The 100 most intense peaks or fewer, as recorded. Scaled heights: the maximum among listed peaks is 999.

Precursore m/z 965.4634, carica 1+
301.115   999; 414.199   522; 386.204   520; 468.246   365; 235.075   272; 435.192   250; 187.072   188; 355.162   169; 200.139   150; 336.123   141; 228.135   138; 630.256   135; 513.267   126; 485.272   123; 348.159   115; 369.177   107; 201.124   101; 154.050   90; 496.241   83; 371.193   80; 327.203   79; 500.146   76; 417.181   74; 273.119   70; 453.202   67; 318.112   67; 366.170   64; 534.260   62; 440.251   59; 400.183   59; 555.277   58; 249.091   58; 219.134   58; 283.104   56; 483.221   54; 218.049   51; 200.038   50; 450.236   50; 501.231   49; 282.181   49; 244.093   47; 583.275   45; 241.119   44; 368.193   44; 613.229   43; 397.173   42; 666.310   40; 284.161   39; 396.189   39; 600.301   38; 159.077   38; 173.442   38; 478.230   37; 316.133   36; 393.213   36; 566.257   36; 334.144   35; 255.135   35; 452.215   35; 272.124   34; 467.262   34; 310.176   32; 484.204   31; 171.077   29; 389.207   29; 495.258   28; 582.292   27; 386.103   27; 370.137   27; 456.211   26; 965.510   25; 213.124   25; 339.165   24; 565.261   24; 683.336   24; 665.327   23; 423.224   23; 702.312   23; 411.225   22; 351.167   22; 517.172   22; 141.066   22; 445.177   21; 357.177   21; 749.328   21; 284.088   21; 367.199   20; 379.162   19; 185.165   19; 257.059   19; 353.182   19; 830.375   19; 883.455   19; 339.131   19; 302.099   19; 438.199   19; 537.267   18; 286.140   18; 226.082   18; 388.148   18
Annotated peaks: 159.077 = a2 | 187.072 = b2 | 201.124 = y2-H2O | 219.134 = y2 | 273.119 = a3 | 301.115 = b3 | 316.133 = int(VSM(ox)-H2O) | 318.112 = int(SM(ox)T-H2O) | 327.203 = int(NLV) | 334.144 = int(VSM(ox)) | 336.123 = int(SM(ox)T) | 339.165 = int(ENL-H2O) | 348.159 = y3-H2O | 357.177 = int(ENL) | 366.170 = y3 | 386.204 = a4 | 396.189 = b4-H2O | 397.173 = b4-NH3 | 414.199 = b4 | 435.192 = y4-H2O | 453.202 = y4 | 485.272 = a5 | 495.258 = b5-H2O | 496.241 = b5-NH3 | 513.267 = b5 | 534.260 = y5-H2O | 582.292 = b6-H2O | 583.275 = b6-NH3 | 600.301 = b6 | 683.336 = b7-CH4SO | 830.375 = b8-H2O
Shortlist: {"GENLVSM(ox)TV": "secure, 99%"}
Modified residues: oxidation on M7; Formula: C39H68N10O16S; Calculated mass: 964.4535 Da; Precursor mass error: +2.7 ppm; Explained intensity: 53%; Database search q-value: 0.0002; Measured neutral mass: 964.456 Da

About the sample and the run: The biological source of the sample is Homo sapiens. Enzyme: none (no digestion step). Mass spectrometer used: Orbitrap Fusion.